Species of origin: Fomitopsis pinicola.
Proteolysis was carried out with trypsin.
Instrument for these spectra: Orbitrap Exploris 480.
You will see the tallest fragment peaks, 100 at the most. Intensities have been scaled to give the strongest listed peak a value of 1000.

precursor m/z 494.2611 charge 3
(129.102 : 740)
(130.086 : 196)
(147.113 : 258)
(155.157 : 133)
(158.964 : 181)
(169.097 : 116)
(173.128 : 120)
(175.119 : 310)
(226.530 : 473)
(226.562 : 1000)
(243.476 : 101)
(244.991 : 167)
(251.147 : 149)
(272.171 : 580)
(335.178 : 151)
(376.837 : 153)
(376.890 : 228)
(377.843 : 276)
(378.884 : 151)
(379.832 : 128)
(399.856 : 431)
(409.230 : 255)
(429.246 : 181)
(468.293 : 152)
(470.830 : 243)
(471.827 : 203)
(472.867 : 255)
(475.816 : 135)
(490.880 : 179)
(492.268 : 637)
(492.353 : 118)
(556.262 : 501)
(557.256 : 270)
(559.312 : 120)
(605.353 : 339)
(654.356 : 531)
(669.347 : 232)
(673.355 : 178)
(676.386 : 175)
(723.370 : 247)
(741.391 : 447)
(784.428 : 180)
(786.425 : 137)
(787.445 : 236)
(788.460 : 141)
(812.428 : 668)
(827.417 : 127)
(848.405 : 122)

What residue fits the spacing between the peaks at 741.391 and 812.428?
The distance between the peaks is 71.037, which fits the residue mass of alanine (A), 71.037.

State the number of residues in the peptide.
Number of residues: 13.

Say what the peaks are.
m/z 175.119: y1
m/z 272.171: y2
m/z 409.230: y3
m/z 556.262: y4
m/z 669.347: y5
m/z 335.178: y5++
m/z 827.417: y7
m/z 468.293: b4
m/z 654.356: b6
m/z 741.391: b7
m/z 812.428: b8
m/z 492.268: y4-CH4SO
m/z 605.353: y5-CH4SO
m/z 676.386: y6-CH4SO
m/z 723.370: b7-H2O
m/z 784.428: a8

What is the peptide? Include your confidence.
1. RPITADSAIM[Oxidation]HPR, confident

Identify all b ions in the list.
b4, b6, b7 and b8.

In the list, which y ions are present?
y1, y2, y3, y4, y5 and y7.

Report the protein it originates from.
Clathrin heavy chain (FOMPIDRAFT_98027, S8FRR9, Fomitopsis schrenkii), residues 64 to 76.

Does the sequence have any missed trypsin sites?
No missed sites.